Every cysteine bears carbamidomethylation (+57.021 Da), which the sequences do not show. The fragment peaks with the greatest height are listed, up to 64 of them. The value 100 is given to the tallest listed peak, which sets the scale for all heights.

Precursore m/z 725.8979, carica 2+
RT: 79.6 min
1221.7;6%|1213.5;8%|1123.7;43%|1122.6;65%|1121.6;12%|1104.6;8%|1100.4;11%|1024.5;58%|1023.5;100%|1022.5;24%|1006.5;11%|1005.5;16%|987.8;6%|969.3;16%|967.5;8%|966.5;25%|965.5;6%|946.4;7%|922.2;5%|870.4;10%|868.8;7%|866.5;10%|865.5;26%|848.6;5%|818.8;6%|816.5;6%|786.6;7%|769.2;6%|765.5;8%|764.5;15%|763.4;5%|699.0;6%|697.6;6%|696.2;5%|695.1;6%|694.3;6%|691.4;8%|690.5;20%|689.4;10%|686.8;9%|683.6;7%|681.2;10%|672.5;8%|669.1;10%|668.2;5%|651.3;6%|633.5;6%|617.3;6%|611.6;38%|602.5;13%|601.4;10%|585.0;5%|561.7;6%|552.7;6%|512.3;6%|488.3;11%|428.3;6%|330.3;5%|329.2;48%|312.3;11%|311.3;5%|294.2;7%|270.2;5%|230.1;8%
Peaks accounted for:
m/z 488.3: y4
m/z 601.4: y5 +L
m/z 764.5: y6 +Y
m/z 865.5: y7 +T
m/z 966.5: y8 +T
m/z 1023.5: y9 +G
m/z 512.3: y9(2+)
m/z 1122.6: y10 +V
m/z 1221.7: y11 +V
m/z 611.6: y11(2+)
m/z 669.1: y12(2+) +D
m/z 230.1: b2 +ND
m/z 329.2: b3 +V
m/z 428.3: b4 +V
m/z 1100.4: b10
m/z 1213.5: b11 +L
m/z 1005.5: y9-H2O
m/z 1104.6: y10-H2O
m/z 602.5: y11-H2O(2+)
m/z 946.4: b9-NH3
m/z 765.5: y6 13C
m/z 866.5: y7 13C
m/z 967.5: y8 13C
m/z 1006.5: y9-H2O 13C
m/z 1024.5: y9 13C
m/z 1123.7: y10 13C
Putative IDs:
1) NDVVGTTYLHLSK[Label:2H(4)]: 99%
Modified residues: a SILAC label on K13 | Chemical formula: C64H99[2H]4N17O21 | Precursor error: +3.2 ppm | Intensity explained: 66% | Bonds covered: 11 of 12 | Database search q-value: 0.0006 | Protein match: Myoferlin (MYOF, Q9NZM1) | Protein positions: 451-463 | Protein's organism: Homo sapiens | Precursor neutral mass: 1449.781 Da | Order not fixed by the main ion series: S12-K13

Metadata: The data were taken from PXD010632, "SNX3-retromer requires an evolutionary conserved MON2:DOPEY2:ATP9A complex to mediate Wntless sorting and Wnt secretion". This one is from Homo sapiens. Experimental condition: strain: RPE-1; material: cell lysate; extract: GFP nanotrap immunoprecipitation; silac channels: GFP (light), GFP-SNX3 (medium), GFP-SNX12 (heavy). Cleavage enzyme: trypsin. Setup: LTQ Orbitrap Velos, CID. Fragment tolerance: 0.5 m/z.